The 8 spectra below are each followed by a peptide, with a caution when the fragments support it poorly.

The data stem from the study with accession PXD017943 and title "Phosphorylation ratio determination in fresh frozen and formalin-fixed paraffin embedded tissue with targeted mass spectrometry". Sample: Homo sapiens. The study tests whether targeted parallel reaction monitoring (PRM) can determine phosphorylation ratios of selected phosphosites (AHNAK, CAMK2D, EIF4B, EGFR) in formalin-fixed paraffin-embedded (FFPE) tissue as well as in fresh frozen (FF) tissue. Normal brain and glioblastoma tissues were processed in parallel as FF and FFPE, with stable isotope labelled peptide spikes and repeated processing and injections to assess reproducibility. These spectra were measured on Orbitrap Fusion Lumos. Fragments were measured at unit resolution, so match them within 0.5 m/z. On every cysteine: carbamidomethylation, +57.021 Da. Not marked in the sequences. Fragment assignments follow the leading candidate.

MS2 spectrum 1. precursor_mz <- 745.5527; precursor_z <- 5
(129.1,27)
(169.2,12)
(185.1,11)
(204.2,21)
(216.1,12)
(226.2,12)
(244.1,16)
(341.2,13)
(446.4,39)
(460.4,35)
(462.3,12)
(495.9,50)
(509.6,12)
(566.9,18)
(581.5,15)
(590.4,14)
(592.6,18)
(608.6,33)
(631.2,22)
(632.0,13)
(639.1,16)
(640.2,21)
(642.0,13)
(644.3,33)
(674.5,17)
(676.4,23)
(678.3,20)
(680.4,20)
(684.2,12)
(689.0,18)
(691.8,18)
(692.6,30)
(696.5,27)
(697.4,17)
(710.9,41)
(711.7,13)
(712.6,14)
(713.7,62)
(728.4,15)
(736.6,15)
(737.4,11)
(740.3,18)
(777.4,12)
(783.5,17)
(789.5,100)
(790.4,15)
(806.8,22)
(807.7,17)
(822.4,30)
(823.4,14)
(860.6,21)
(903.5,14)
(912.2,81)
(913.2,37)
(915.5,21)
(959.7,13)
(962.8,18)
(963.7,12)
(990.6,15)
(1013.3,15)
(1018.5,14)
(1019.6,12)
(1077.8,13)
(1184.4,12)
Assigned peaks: 129.1 (y1-H2O), 204.2 (y2), 460.4 (b9-H3PO4²⁺), 566.9 (b11-H3PO4²⁺), 608.6 (y16³⁺), 678.3 (b6-H2O), 696.5 (b6), 789.5 (y21³⁺), 822.4 (b8-H3PO4), 823.4 (b8-H3PO4 iso1), 912.2 (y16²⁺), 915.5 (y8), 962.8 (y17²⁺), 1013.3 (y18²⁺), 1018.5 (b10-H3PO4), 1077.8 (y19²⁺)
Matches:
1. VTNHEDGS(ph)PVNEPNETTPLTEPEKLPLKEEDGK: high, 90%
2. VT(ph)NHEDGSPVNEPNETTPLTEPEKLPLKEEDGK: very low, 5%
Mods: phosphorylation on S8; Formula: C155H248N41O63P; Explained intensity: 35%; Cleavages seen: 8 of 32; Source protein: Neural cell adhesion molecule 2 (NCAM2, O15394); Location: 779-811; Taxon: Homo sapiens

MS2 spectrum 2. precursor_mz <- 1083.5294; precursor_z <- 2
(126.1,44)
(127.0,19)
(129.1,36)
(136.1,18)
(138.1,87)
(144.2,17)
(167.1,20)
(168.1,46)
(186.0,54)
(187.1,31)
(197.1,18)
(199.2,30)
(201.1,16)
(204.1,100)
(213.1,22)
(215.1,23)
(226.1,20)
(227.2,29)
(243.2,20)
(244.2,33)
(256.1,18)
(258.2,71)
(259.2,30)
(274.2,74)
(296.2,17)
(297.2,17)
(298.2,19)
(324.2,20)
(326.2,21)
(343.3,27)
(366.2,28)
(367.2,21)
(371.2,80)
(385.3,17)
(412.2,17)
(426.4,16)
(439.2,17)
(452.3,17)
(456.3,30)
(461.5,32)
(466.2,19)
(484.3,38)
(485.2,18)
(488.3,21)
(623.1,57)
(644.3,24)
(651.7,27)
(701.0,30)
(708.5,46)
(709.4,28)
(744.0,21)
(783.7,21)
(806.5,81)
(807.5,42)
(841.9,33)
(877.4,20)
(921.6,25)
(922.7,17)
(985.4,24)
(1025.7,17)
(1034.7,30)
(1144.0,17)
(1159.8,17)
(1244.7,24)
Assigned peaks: 129.1 (y1-H2O), 226.1 (y2-H2O), 227.2 (y2-NH3), 244.2 (y2), 258.2 (b3), 343.3 (a4), 371.2 (b4), 456.3 (a5), 484.3 (b5), 701.0 (y13-H3PO4²⁺), 708.5 (y7-H3PO4), 806.5 (y7), 841.9 (y15²⁺), 1034.7 (prec-H3PO4²⁺)
Matches:
1. TGVLLPSS(ph)PEAEVPGKLS(ph)PK: low, 60%
2. TGVLLPS(ph)SPEAEVPGKLS(ph)PK: low, 40%
Source protein: NUAK family SNF1-like kinase 1 (NUAK1, O60285); Location: 438-457; Taxon: Homo sapiens

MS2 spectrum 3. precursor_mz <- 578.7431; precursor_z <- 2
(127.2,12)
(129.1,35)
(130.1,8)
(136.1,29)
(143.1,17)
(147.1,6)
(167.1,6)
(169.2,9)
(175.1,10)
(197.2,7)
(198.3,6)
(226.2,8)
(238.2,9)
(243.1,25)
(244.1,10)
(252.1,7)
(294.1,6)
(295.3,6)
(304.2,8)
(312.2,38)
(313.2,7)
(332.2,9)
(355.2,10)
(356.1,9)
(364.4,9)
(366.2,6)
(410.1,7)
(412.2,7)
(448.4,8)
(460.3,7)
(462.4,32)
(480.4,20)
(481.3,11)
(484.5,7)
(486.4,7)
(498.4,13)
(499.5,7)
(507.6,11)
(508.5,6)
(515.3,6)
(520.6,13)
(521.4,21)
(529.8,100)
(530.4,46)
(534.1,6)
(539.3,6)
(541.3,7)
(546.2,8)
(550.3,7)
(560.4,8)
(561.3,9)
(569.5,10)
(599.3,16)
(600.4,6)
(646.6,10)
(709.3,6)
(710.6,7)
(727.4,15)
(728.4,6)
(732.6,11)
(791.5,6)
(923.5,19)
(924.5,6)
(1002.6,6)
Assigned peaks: 175.1 (y1), 312.2 (y2), 332.2 (b3-H3PO4), 355.2 (y6-H2O²⁺), 364.4 (y6²⁺), 410.1 (y3-NH3), 412.2 (b3-H2O), 448.4 (y8-H3PO4²⁺), 460.3 (b4-H3PO4), 480.4 (y4-H2O), 529.8 (prec-H3PO4²⁺), 541.3 (b4-NH3), 561.3 (b5-H3PO4), 599.3 (y5), 600.4 (y5 iso1), 709.3 (y6-H2O), 727.4 (y6), 728.4 (y6 iso1)
Matches:
1. YS(ph)VQTADHR: very high, 99%
Mods: phosphorylation on S2; Formula: C45H70N15O19P; Explained intensity: 36%; Cleavages seen: 4 of 8; Source protein: Fascin (FSCN1, Q16658); Location: 186-194; Taxon: Homo sapiens

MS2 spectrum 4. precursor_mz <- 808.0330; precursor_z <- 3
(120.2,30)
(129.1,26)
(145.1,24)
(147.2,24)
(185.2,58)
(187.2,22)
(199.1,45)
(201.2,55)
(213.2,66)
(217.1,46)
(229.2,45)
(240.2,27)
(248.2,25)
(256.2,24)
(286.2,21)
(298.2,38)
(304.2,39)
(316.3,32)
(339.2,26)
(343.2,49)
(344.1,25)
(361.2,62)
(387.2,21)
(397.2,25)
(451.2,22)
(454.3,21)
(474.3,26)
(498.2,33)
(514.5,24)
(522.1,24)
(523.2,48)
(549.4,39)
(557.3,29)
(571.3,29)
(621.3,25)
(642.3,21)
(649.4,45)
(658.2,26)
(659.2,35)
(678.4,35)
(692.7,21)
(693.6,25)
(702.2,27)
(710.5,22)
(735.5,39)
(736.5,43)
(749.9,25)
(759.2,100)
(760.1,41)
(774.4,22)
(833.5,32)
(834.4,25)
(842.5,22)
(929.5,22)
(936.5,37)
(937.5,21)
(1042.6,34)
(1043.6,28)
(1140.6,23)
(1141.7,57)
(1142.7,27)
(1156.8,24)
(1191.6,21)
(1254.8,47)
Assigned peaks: 120.2 (imm F), 129.1 (y1-H2O), 147.2 (y1), 201.2 (a2), 229.2 (b2), 248.2 (y2), 298.2 (b3-H3PO4), 361.2 (y3), 397.2 (b4-H3PO4), 549.4 (y5), 642.3 (b5), 678.4 (y6), 710.5 (y13-H2O²⁺), 774.4 (b7-H3PO4), 936.5 (y8)
Matches:
1. VES(ph)VFETLVEDSAEEESTLTK: low, 50%
2. VESVFETLVEDS(ph)AEEESTLTK: very low, 25%
3. VESVFET(ph)LVEDSAEEESTLTK: very low, 25%
Source protein: Hypoxia up-regulated protein 1 (HYOU1, Q9Y4L1); Location: 556-576; Taxon: Homo sapiens

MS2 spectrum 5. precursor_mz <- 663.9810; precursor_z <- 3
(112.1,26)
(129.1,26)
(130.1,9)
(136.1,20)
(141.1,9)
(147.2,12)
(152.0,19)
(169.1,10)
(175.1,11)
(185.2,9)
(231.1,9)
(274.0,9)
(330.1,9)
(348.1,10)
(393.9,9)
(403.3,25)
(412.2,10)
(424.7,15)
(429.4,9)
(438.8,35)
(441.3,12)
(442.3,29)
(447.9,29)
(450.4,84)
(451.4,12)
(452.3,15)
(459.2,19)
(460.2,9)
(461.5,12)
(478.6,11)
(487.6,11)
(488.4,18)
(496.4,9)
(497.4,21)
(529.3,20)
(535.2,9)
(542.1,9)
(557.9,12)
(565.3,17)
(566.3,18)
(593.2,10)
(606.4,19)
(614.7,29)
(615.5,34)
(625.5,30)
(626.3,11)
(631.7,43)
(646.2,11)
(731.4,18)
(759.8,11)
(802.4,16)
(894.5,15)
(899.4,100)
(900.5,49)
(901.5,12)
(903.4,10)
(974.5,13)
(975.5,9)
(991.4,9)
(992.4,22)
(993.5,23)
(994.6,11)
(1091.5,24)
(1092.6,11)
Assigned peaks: 129.1 (a1 or y1-H2O), 147.2 (y1), 231.1 (y2-NH3), 412.2 (b8-H3PO4²⁺), 441.3 (b4-H2O or y9-H2O²⁺), 442.3 (y4), 447.9 (b9-H3PO4²⁺), 450.4 (y9²⁺), 459.2 (b4), 461.5 (b8²⁺), 497.4 (b10-H3PO4²⁺), 529.3 (y5), 535.2 (y11²⁺), 631.7 (prec-H3PO4³⁺), 731.4 (y7), 802.4 (y8), 899.4 (y9), 900.5 (y9 iso1), 992.4 (b9), 993.5 (b10-H3PO4), 994.6 (b10-H3PO4 iso1), 1091.5 (b10), 1092.6 (b10 iso1)
Matches:
1. RSSQPS(ph)PTAVPASDSPPTK: high, 95%
Mods: phosphorylation on S6; Formula: C80H133N24O33P; Explained intensity: 50%; Cleavages seen: 9 of 18; Source protein: MAP7 domain-containing protein 1 (MAP7D1, Q3KQU3); Location: 111-129; Taxon: Homo sapiens

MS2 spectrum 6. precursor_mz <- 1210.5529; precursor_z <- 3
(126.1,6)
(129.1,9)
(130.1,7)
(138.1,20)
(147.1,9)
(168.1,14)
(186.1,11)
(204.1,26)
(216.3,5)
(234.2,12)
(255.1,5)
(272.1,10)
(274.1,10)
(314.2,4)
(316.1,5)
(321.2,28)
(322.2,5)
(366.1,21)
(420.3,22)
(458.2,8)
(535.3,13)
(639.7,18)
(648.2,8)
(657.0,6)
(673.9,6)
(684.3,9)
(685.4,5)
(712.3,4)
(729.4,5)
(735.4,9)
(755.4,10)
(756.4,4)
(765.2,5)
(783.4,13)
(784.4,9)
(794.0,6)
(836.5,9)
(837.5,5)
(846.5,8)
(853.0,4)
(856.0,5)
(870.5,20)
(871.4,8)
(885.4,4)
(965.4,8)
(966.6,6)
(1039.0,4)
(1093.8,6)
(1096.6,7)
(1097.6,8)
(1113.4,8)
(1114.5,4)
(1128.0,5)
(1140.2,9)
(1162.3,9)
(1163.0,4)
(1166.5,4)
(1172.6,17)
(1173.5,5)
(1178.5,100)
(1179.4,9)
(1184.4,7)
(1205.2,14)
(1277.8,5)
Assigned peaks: 129.1 (y1-H2O), 147.1 (y1), 234.2 (y2), 255.1 (b2-NH3), 272.1 (b2), 321.2 (y3), 420.3 (y4), 458.2 (b3), 535.3 (y5), 657.0 (b11²⁺), 673.9 (y13-H3PO4²⁺), 684.3 (b5), 685.4 (b5 iso1), 735.4 (y7), 755.4 (a6 or b13-H2O²⁺), 783.4 (b6), 836.5 (y8), 837.5 (y8 iso1), 846.5 (y16-H3PO4²⁺), 870.5 (b7), 871.4 (b7 iso1), 965.4 (y9), 966.6 (y9 iso1), 1096.6 (b9), 1128.0 (b20-H3PO4²⁺), 1172.6 (y31³⁺), 1277.8 (y12)
Matches:
1. DRWPEVSPEDTQSLSLSEES(ph)PSKETSLDVSSK: moderate, 80%
2. DRWPEVSPEDTQS(ph)LSLSEESPSKETSLDVSSK: very low, 5%
Source protein: Microtubule-associated protein 1A (MAP1A, P78559); Location: 1184-1215; Taxon: Homo sapiens

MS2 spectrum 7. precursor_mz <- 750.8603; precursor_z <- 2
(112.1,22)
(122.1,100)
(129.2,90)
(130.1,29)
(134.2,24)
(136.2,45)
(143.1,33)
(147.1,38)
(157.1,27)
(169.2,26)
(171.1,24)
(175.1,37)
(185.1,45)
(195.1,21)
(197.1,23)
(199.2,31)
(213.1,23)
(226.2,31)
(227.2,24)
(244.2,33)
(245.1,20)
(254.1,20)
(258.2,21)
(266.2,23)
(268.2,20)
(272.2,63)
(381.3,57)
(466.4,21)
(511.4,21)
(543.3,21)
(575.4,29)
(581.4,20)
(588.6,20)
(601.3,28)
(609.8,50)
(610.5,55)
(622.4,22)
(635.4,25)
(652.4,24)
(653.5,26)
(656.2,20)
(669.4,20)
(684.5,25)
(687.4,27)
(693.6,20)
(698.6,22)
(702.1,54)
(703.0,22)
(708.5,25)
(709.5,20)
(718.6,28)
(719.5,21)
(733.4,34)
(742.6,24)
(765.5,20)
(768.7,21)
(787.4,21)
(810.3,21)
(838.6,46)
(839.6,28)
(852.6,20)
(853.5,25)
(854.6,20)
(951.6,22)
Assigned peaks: 129.2 (y1-H2O), 147.1 (y1), 157.1 (a2), 185.1 (b2), 254.1 (b3-H3PO4), 266.2 (y2-H2O), 381.3 (y3), 575.4 (y11²⁺), 622.4 (b7-H3PO4), 635.4 (y6-NH3 or a6), 652.4 (y6), 702.1 (prec-H3PO4²⁺), 838.6 (y8), 839.6 (y8 iso1), 951.6 (y9 or b10-H3PO4)
Matches:
1. SPS(ph)PTLGESLAPHK: moderate, 65%
2. SPSPT(ph)LGESLAPHK: very low, 20%
3. S(ph)PSPTLGESLAPHK: very low, 10%
Source protein: Pleckstrin homology-like domain family B member 1 (PHLDB1, Q86UU1); Location: 518-531; Taxon: Homo sapiens

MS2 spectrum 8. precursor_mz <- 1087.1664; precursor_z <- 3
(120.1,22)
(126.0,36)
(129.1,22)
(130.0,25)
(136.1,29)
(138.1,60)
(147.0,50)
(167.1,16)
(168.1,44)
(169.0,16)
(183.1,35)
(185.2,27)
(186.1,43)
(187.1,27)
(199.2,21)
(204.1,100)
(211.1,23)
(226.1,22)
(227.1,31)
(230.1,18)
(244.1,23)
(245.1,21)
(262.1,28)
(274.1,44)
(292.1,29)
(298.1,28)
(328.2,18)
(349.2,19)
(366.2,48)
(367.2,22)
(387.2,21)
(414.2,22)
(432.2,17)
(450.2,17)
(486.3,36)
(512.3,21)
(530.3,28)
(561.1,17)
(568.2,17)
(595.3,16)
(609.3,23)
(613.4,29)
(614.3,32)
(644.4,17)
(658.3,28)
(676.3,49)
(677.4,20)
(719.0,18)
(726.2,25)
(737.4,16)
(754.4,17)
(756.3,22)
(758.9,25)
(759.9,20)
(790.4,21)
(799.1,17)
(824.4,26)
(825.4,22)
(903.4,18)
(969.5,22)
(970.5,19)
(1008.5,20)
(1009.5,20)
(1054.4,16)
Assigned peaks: -
Matches: unassigned